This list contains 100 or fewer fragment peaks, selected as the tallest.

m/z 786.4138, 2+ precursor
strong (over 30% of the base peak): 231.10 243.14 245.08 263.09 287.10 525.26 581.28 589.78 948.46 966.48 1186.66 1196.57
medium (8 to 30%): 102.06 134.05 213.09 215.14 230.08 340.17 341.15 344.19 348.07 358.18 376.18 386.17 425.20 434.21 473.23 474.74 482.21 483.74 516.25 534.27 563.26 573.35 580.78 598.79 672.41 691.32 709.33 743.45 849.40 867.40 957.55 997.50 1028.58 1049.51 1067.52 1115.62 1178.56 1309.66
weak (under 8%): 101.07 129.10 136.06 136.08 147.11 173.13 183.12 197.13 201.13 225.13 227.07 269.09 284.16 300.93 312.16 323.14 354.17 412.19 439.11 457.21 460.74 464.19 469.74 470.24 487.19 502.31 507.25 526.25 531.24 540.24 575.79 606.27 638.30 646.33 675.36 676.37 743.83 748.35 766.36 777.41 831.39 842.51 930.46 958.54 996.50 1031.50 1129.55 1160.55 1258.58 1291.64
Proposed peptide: DNGVASADVAVANQLK
Assignment confidence: firm
Calculated mass: 1570.7951 Da
Precursor mass error: +11.4 ppm
Bonds covered: 12 of 15
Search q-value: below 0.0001
Protein match: tRNA-dihydrouridine synthase (KIJ07_06425, A0ABS7V3Z0)
Protein positions: 352-367
Observed mass: 1570.813 Da
Marked peaks: immonium Q = 101.07 | y1-H2O = 129.10 | y1 = 147.11 | b2 = 230.08 | b3-H2O = 269.09 | b3 = 287.10 | a4 = 358.18 | b4 = 386.17 | b5 = 457.21 | y4 = 502.31 | y5 = 573.35 | y6 = 672.41 | y7 = 743.45 | prec-H2O++ = 777.41 | y8 = 842.51 | y9 = 957.55 | y10 = 1028.58 | y11 = 1115.62 | y12 = 1186.66
Apparently also in the isolation window: EGGHTVGAGTVTEIED, charge 2, m/z 786.37; its peaks: y1 = 134.05 | y2 = 263.09 | y3 = 376.18 | b5 = 482.21 | b6 = 581.28 | y5 = 606.27 | b7 = 638.30 | b8 = 709.33 | b9 = 766.36 | b10 = 867.40 | b11 = 966.48 | b12 = 1067.52 | b13 = 1196.57 | b14 = 1309.66

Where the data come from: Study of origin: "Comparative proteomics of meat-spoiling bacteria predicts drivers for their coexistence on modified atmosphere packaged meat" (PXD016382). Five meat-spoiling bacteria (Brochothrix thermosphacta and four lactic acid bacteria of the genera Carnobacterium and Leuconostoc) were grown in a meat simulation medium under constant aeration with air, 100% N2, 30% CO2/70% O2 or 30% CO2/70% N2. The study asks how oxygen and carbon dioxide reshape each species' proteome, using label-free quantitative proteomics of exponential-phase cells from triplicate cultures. The sample: material: bacterial cells; medium: meat simulation medium; time: exponential growth phase. The sample was digested using trypsin. The fragmentation method was HCD, and the measurements were made on Q Exactive HF-X.